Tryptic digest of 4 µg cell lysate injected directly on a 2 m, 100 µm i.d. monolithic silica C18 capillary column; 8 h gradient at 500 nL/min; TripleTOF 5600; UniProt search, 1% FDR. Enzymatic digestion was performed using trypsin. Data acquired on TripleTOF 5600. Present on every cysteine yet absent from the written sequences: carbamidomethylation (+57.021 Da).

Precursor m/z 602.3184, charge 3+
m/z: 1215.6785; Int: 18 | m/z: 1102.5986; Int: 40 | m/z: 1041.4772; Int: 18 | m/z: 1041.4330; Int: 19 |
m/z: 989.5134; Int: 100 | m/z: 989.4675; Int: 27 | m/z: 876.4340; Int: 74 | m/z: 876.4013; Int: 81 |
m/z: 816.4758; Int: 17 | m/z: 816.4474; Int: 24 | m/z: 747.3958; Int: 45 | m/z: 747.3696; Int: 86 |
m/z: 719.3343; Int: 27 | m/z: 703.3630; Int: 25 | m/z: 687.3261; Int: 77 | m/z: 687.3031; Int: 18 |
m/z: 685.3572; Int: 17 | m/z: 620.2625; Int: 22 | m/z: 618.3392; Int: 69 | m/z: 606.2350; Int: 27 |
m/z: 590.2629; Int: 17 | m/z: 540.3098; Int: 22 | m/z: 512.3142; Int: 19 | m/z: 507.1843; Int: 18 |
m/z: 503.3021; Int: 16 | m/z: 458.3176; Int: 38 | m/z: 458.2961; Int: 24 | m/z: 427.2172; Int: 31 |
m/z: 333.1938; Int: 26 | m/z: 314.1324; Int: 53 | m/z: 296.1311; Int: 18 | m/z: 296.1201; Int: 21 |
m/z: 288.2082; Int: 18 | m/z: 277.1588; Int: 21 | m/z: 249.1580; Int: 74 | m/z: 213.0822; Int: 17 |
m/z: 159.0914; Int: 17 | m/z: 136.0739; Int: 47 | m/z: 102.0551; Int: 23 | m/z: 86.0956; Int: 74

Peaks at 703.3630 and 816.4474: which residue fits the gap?
Taking the difference yields 113.0844, in agreement with leucine or isoleucine (L/I), residue mass 113.0841.

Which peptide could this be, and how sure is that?
YLPDTLLLEECGLLR [0.99]

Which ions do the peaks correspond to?
- 989.5134: y8
- 747.3696: y6
- 249.1580: a2
- 86.0956: imm. L/I
- 876.4340: y7
- 618.3392: y5
- 136.0739: imm. Y
- 1102.5986: y9
- 458.3176: y4
- 703.3630: b6
- 816.4474: b7
- 102.0551: imm. E
- 277.1588: b2
- 288.2082: y2
- 1215.6785: y10
- 685.3572: b6-H2O

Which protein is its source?
Catechol O-methyltransferase (COMT, P21964), residues 197 to 211.